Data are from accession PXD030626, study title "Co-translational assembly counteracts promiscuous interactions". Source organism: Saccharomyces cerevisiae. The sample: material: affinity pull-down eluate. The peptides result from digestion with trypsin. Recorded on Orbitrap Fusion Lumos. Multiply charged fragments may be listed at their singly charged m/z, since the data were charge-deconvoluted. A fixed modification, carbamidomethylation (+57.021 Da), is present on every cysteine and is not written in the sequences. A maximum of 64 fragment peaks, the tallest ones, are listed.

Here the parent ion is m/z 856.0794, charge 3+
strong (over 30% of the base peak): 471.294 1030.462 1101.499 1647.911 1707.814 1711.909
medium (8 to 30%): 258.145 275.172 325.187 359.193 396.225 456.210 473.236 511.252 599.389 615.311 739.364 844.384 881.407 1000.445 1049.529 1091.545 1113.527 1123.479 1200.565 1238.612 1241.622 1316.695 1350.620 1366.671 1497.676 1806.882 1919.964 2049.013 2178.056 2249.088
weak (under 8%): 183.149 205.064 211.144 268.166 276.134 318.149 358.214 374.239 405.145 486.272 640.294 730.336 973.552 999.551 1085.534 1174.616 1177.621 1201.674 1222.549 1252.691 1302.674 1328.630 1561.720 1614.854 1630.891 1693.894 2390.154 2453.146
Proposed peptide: unidentified
Neutral mass: 2565.216 Da